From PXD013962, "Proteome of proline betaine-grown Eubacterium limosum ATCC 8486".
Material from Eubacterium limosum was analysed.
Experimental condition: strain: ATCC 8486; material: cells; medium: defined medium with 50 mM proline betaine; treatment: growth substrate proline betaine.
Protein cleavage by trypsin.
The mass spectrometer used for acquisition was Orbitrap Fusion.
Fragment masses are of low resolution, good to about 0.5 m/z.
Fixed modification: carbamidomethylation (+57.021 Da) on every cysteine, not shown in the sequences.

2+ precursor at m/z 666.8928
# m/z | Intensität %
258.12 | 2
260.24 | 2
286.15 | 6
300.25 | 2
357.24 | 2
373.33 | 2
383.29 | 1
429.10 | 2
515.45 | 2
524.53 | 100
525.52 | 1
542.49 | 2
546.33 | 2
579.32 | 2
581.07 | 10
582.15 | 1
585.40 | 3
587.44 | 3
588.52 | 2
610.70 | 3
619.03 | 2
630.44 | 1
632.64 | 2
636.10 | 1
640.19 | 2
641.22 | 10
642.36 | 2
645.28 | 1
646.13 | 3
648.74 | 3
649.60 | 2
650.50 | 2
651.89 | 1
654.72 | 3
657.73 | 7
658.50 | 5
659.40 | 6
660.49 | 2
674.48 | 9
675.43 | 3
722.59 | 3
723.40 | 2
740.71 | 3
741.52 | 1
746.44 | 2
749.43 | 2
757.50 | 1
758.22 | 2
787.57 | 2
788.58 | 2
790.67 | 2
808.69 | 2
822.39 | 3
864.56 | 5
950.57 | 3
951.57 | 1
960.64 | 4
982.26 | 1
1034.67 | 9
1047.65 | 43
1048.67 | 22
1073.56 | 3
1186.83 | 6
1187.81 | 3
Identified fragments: y2+ +IK 260.24; y3+ +L 373.33; y5+ +TL 587.44; y6+ +S 674.48; y7+ +L 787.57; y8+ +Y 950.57; y9+ +P 1047.65; y9++ 524.53; y10++ +I 581.07; b3+ +GDI 286.15; b6+ +PYL 659.40; b7+ +S 746.44; b9+ +TL 960.64; b10+ +L 1073.56; b11+ +I 1186.83; b6-H2O+ 641.22; b6+ 13C 660.49; y6+ 13C 675.43; y7+ 13C 788.58; y8+ 13C 951.57; y9+ 13C 1048.67; b11+ 13C 1187.81
Sequence: GDIPYLSTLLIK
Match confidence: firm, 99%
PTMs: none
Intensity explained: 71%
Neutral mass: 1331.771 Da
Order taken from the database: G1-D2, T8-L9